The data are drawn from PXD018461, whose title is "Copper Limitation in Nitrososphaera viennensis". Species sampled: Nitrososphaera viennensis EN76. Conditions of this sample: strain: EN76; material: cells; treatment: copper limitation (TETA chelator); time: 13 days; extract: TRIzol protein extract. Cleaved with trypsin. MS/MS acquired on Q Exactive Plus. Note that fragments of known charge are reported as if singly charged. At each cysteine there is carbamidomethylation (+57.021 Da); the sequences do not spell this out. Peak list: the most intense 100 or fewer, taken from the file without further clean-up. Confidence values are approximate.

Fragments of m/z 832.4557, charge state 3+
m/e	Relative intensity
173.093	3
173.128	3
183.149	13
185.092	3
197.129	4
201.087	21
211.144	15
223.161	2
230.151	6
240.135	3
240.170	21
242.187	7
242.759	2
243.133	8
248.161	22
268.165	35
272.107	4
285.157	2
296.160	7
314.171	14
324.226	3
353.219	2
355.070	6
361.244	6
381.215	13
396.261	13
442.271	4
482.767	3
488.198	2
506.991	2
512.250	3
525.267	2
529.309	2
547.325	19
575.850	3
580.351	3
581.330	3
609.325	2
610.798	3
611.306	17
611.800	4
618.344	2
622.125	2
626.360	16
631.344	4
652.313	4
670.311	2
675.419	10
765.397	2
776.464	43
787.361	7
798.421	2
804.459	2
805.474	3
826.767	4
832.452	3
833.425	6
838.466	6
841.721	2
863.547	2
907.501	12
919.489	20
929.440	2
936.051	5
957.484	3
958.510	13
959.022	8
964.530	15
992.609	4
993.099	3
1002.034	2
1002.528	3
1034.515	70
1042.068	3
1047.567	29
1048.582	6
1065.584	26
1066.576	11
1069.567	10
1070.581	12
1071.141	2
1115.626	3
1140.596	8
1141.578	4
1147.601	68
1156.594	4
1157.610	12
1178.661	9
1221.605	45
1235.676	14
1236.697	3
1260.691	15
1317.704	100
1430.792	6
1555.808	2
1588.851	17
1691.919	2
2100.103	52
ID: GPIKPSPVMGTIGLIDDEKWITK, probability 0.99
Formula: C114H187N27O33S; Monoisotopic mass: 2494.3505 Da; Precursor mass error: -2.1 ppm; Backbone bonds with an ion: 18 of 22; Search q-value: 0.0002; From protein: Phosphoribosylformylglycinamidine synthase subunit PurL (purL, A0A060HNR8); Location: 540-562; Observed mass: 2494.345 Da
Peak labels: 183.149 [internal PI-CO], 185.092 [internal PS], 197.129 [internal PV], 211.144 [internal PI], 230.151 [y2-H2O], 240.170 [a3], 242.187 [internal IK], 248.161 [y2], 268.165 [b3], 361.244 [y3], 381.215 [internal PSPV], 396.261 [b4], 482.767 [b10 2+], 488.198 [internal DDEK], 512.250 [internal PSPVM], 529.309 [y4-H2O], 547.325 [y4], 580.351 [b6], 618.344 [b13 2+], 675.419 [y5], 776.464 [b8], 804.459 [y6], 832.452 [parent 3+], 907.501 [b9], 919.489 [y7], 958.510 [y17 2+], 964.530 [b10], 1002.034 [y18 2+], 1002.528 [y18 2+ iso1], 1034.515 [y8], 1047.567 [b11-H2O], 1065.584 [b11], 1147.601 [y9], 1178.661 [b12], 1235.676 [b13], 1260.691 [y10], 1317.704 [y11], 1430.792 [y12], 1588.851 [y14], 1691.919 [b17], 2100.103 [y19]